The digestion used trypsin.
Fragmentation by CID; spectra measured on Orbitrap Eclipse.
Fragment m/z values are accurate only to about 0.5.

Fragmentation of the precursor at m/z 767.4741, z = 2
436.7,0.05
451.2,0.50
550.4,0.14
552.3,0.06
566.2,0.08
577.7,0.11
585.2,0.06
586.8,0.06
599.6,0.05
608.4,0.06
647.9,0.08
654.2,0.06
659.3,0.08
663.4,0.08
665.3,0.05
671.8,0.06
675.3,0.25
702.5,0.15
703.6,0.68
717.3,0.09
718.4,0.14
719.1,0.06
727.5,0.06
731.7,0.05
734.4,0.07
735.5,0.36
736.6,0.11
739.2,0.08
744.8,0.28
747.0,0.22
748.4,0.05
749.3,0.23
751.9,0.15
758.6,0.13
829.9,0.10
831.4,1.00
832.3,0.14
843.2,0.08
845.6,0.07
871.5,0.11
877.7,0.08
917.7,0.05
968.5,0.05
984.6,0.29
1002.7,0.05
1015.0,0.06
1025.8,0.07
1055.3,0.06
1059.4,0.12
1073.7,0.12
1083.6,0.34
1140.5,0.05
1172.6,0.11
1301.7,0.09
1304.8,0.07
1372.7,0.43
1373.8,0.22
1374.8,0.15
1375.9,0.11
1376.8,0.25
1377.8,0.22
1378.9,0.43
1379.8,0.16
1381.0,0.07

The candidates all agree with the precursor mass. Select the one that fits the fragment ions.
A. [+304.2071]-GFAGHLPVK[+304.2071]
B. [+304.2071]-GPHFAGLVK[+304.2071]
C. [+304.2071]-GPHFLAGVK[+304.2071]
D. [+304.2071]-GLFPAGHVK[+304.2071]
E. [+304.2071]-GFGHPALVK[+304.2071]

E. Matches (b and y ions) = 8 for A, 9 for B, 6 for C, 9 for D and 15 for E.

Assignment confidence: high
Ions assigned: 831.4 is y5, 703.6 is b4, 451.2 is y1, 1083.6 is b8, 984.6 is b7, 550.4 is y2, 832.3 is y5 13C, 758.6 is parent-H2O^2, 871.5 is b6, 1172.6 is y8, 566.2 is b3, 663.4 is y3, 1025.8 is y7, 734.4 is y4, 586.8 is y8^2, 968.5 is y6